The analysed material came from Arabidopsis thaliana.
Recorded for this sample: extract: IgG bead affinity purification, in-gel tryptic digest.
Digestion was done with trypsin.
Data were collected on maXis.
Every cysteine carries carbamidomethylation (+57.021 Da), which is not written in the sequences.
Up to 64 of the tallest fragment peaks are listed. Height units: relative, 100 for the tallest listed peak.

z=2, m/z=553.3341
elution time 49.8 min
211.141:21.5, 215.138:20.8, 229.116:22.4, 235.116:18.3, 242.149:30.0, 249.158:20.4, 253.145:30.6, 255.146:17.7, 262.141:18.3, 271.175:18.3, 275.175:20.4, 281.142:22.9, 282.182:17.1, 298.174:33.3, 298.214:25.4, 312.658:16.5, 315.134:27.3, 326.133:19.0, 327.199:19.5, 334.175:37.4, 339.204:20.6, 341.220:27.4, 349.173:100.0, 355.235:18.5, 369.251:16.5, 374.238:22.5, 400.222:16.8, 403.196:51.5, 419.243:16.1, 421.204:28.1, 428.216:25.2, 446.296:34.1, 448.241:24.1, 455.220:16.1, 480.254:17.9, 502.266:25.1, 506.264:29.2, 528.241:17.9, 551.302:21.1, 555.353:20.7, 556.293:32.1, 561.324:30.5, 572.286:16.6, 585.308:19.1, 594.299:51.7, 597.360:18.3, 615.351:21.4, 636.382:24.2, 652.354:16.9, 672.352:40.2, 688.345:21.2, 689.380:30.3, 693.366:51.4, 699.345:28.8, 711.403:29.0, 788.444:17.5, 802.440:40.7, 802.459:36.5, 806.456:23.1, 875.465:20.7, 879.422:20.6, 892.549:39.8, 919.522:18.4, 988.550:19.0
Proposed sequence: NVLGYISVIK
Probability: 90%
Mods: none
Calculated mass: 1104.6543 Da
Mass error: -0.6 ppm
Bond coverage: 3 of 9
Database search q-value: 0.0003
Residues whose order the peaks leave open: N1-V2, G4-I6, S7-K10
What each peak is:
ion	m/z
b3	327.199
y4	446.296
y8	892.549